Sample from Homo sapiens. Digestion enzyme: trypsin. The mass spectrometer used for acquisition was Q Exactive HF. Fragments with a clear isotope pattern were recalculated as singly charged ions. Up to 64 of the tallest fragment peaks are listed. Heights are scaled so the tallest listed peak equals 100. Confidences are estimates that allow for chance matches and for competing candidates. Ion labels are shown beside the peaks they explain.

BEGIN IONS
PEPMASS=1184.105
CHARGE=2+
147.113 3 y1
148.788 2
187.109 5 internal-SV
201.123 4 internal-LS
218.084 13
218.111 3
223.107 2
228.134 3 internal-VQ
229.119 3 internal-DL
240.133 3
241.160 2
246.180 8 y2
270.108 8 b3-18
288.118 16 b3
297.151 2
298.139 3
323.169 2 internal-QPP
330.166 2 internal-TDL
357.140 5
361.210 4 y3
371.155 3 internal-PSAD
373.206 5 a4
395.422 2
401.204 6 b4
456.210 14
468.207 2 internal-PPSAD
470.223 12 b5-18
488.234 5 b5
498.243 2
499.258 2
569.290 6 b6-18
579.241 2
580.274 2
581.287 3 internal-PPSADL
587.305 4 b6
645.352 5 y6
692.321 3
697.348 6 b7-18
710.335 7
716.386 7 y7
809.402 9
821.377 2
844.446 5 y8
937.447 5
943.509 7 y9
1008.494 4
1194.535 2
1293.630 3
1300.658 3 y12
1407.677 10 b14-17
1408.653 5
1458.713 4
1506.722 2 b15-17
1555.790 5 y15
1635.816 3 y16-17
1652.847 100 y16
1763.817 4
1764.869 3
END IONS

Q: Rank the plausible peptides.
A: ATDLSVQPPSADLEVQAGQVDVK
Probability: 0.99

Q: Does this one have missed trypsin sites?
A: Missed sites: 0.